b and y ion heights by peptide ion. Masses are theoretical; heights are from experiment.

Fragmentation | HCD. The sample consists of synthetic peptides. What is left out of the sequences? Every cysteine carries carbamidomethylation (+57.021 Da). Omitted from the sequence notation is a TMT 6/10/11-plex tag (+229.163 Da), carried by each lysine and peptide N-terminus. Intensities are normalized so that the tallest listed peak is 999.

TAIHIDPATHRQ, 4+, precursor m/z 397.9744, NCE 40
147.076   50 = y1,
220.622   60 = y3 2+,
271.146   20 = y4 2+,
303.178   140 = y2,
306.664   10 = y5 2+,
326.703   350 = b4 2+,
331.218   330 = b1,
355.191   50 = y6 2+,
383.245   30 = b5 2+,
402.255   929 = b2,
440.236   250 = y3,
440.758   490 = b6 2+,
489.285   10 = b7 2+,
515.339   999 = b3,
541.284   240 = y4,
594.318   30 = y10 2+,
612.321   140 = y5,
652.398   140 = b4,
709.374   130 = y6,
765.482   10 = b5,
880.509   20 = b6

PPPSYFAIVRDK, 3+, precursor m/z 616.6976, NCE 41
327.223   150 = b1,
373.740   40 = y4 2+,
376.276   849 = y1,
465.800   30 = y6 2+,
491.303   260 = y2,
539.335   60 = y7 2+,
608.361   300 = b4,
620.866   40 = y8 2+,
647.404   80 = y3,
664.382   90 = y9 2+,
679.395   70 = b10 2+,
712.909   579 = y10 2+,
736.909   60 = b11 2+,
761.435   999 = y11 2+,
771.424   589 = b5,
918.492   190 = b6,
930.593   120 = y6,
989.529   340 = b7,
1077.662   200 = y7,
1102.613   60 = b8,
1240.725   80 = y8,
1327.757   140 = y9,
1424.810   460 = y10,
1521.863   809 = y11

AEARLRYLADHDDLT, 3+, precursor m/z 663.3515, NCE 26
329.198   13 = b4 2+,
430.250   115 = b2,
463.790   26 = b6 2+,
600.262   410 = y5,
637.383   38 = b9 2+,
694.896   999 = b10 2+,
779.902   103 = y13 2+,
878.452   26 = b13 2+

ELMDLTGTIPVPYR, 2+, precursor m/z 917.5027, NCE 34
175.119   260 = y1,
359.213   679 = b1,
435.235   350 = y3,
472.297   430 = b2,
534.303   20 = y4,
603.337   240 = b3,
631.356   410 = y5,
718.364   999 = b4,
744.440   90 = y6,
831.448   250 = b5,
845.488   50 = y7,
902.509   240 = y8,
932.496   180 = b6,
989.518   80 = b7,
1003.557   260 = y9,
1090.565   250 = b8,
1116.641   609 = y10,
1203.649   220 = b9,
1231.668   250 = y11,
1300.702   30 = b10,
1362.709   260 = y12,
1399.770   110 = b11,
1475.793   240 = y13,
1659.886   20 = b13

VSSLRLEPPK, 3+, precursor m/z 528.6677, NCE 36
237.168   50 = y2 2+,
285.694   250 = y3 2+,
329.239   90 = b1,
376.276   420 = y1,
386.748   290 = b5 2+,
416.271   70 = b2,
443.290   50 = b6 2+,
473.328   390 = y2,
484.808   20 = y6 2+,
503.303   150 = b3,
507.811   999 = b7 2+,
541.350   20 = y7 2+,
556.337   40 = b8 2+,
570.381   879 = y3,
584.866   30 = y8 2+,
604.864   20 = b9 2+,
616.387   90 = b4,
628.382   160 = y9 2+,
699.424   70 = y4,
772.488   10 = b5,
812.508   60 = y5,
1014.615   90 = b7

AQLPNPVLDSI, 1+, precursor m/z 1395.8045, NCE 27
429.266   190 = b2,
542.350   999 = b3,
639.403   70 = b4,
643.366   150 = y6,
753.446   589 = b5,
854.462   470 = y8,
949.567   460 = b7,
967.546   110 = y9,
1062.651   340 = b8,
1177.678   809 = b9,
1264.710   210 = b10

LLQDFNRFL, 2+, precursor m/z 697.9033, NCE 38
132.102   10 = y1,
279.170   100 = y2,
343.254   559 = b1,
435.271   50 = y3,
456.338   310 = b2,
549.314   50 = y4,
558.822   430 = b7 2+,
584.397   210 = b3,
632.356   60 = b8 2+,
696.383   799 = y5,
699.424   999 = b4,
811.410   110 = y6,
846.492   160 = b5,
939.468   200 = y7,
960.535   120 = b6,
1052.552   320 = y8